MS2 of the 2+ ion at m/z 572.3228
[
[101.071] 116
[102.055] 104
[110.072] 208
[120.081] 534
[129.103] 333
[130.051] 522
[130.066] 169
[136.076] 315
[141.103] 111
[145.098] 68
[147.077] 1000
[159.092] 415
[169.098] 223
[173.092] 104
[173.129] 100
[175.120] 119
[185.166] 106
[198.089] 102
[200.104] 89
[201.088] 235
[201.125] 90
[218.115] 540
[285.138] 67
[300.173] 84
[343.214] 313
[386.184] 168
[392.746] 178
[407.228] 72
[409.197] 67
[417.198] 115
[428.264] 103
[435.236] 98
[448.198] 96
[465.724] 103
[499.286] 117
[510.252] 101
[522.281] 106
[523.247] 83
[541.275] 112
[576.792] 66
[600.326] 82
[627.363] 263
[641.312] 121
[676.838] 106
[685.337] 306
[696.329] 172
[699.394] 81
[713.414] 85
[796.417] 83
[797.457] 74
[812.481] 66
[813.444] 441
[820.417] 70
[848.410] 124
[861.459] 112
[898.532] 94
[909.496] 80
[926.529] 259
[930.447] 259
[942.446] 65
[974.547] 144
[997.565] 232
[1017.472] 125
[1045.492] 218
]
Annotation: 147.077 (y1), 218.115 (y2), 130.051 (y1-NH3), 813.444 (b6), 159.092 (imm W), 627.363 (b5), 926.529 (b7), 201.088 (y2-NH3), 997.565 (b8), 386.184 (int. WAQ), 499.286 (b8++), 101.071 (imm Q), 428.264 (b3), 898.532 (a7), 200.104 (y2-H2O), 796.417 (b6-NH3), 909.496 (b7-NH3), 407.228 (b6++)
Match: KLWAQWLAQ
Chance of being right: 99%
Other possibilities: nothing close
Modifications: none
Molecular formula: C56H82N14O12
Monoisotopic mass: 1142.6237 Da
Mass error: +6.4 ppm
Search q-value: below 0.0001
From protein: Secondary thiamine-phosphate synthase enzyme (DVU_0499, Q72ES0)
Position in protein: 123-131
Likely interfering peptide: RKEWIVVTAWSPHWMFGR, charge 4, m/z 572.30; its peaks: 175.120 (y1), 510.252 (y4), 600.326 (b4), 696.329 (y5), 713.414 (b5), 812.481 (b6), 930.447 (y7), 1017.472 (y8)

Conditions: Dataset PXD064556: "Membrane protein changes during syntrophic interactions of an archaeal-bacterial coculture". The study's record names Nitratidesulfovibrio vulgaris str. Hildenborough and Methanococcus maripaludis S2. Sample details: material: whole cells; medium: CCMA medium, anaerobic, 37 °C; time: stationary phase. Proteins were digested with trypsin. The instrument in this experiment was Orbitrap Exploris 480; ions were fragmented by HCD.